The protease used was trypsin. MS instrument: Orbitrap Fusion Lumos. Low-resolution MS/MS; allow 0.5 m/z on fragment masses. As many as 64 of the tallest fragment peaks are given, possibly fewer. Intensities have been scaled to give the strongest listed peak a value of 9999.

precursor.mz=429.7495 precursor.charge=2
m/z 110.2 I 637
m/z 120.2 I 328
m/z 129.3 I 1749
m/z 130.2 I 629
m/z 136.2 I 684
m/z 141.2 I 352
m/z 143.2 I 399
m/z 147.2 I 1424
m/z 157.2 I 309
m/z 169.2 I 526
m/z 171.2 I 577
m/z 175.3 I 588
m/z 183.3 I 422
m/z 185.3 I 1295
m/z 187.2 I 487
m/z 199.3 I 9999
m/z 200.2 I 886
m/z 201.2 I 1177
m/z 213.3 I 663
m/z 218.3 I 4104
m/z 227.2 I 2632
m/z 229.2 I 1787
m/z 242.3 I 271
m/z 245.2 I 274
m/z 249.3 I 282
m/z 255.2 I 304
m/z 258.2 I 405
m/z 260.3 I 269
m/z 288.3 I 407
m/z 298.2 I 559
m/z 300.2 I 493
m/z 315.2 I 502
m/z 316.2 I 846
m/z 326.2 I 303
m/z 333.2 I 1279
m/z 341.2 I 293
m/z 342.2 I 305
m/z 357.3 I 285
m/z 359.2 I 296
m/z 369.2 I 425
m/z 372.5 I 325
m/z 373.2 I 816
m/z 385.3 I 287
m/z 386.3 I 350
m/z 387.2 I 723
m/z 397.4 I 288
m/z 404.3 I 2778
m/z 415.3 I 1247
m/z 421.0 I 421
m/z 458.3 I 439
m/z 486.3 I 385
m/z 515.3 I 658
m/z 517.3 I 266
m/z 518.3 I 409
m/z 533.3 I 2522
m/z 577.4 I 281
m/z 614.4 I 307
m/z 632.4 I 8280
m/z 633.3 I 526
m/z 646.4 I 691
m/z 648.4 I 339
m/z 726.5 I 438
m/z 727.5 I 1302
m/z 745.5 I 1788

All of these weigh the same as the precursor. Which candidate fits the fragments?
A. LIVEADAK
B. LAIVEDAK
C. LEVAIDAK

Answer: A (LIVEADAK). Compare the matched b and y ions: 11 for A, 8 for B and 7 for C.

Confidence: near certain
Annotated peaks: y1 (147.2); y2 (218.3); y3 (333.2); y4 (404.3); y5 (533.3); y6 (632.4); y7 (745.5); y7++ (373.2); b2 (227.2); b3 (326.2); y1-H2O (129.3); y2-NH3 (201.2); y3-H2O (315.2); y3-NH3 (316.2); y4-H2O (386.3); y4-NH3 (387.2); y5-H2O (515.3); y6-H2O (614.4); y7-H2O (727.5); a2 (199.3); a3 (298.2); y6 iso1 (633.3)